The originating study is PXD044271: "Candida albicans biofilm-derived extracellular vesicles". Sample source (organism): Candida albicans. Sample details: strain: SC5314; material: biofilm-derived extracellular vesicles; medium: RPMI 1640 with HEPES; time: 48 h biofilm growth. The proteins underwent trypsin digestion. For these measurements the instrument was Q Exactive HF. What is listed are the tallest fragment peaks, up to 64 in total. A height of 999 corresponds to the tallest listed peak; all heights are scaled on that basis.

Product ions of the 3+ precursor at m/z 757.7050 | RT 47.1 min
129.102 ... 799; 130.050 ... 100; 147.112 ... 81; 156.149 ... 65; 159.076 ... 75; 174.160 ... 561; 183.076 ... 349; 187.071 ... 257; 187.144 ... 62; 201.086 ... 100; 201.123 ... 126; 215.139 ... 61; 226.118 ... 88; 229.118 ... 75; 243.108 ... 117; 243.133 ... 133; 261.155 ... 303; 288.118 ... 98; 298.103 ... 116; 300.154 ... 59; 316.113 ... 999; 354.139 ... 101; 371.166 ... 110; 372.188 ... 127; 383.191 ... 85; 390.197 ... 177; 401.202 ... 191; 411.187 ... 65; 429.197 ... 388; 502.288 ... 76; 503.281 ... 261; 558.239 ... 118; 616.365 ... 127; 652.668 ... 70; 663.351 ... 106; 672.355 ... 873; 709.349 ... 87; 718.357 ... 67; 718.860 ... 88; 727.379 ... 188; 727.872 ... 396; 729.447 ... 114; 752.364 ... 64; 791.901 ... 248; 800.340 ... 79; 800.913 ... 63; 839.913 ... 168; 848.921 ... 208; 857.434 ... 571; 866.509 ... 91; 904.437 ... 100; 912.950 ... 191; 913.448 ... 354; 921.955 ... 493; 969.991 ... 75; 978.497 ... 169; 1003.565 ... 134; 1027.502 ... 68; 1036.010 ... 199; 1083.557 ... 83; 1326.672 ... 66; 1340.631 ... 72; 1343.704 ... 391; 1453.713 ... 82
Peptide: [Acetyl]-SADLENQQPQDHHLIIENK
Reliability: 99%
Chemical formula: C96H151N29O35 | Theoretical neutral mass: 2270.0927 Da | Matched intensity: 86% | Bond coverage: 15 of 18 | Source protein: Ammonium permease (FRP3, A0A1D8PHP8) | Residues: 2-20 | Taxon: Candida albicans | Measured neutral mass: 2270.093 Da
Assigned peaks:
147.112 → y1
261.155 → y2
390.197 → y3
503.281 → y4
616.365 → y5
729.447 → y6
866.509 → y7
1003.565 → y8
502.288 → y8²⁺
1343.704 → y11
672.355 → y11²⁺
857.434 → y14²⁺
921.955 → y15²⁺
978.497 → y16²⁺
652.668 → y16³⁺
1036.010 → y17²⁺
130.050 → b1
201.086 → b2
316.113 → b3
429.197 → b4
558.239 → b5
800.340 → b7
129.102 → y1-H2O
372.188 → y3-H2O
1326.672 → y11-NH3
663.351 → y11-H2O²⁺
727.379 → y12-H2O²⁺
727.872 → y12-NH3²⁺
791.901 → y13-NH3²⁺
848.921 → y14-NH3²⁺
912.950 → y15-H2O²⁺
913.448 → y15-NH3²⁺
969.991 → y16-NH3²⁺
1027.502 → y17-NH3²⁺
183.076 → b2-H2O
298.103 → b3-H2O
411.187 → b4-H2O
288.118 → a3
401.202 → a4
159.076 → internal AD-CO
187.071 → internal AD
201.123 → internal DL-CO
215.139 → internal LE-CO
226.118 → internal QP
229.118 → internal DL
243.108 → internal NQ
243.133 → internal LE
300.154 → internal ADL
371.166 → internal NQQ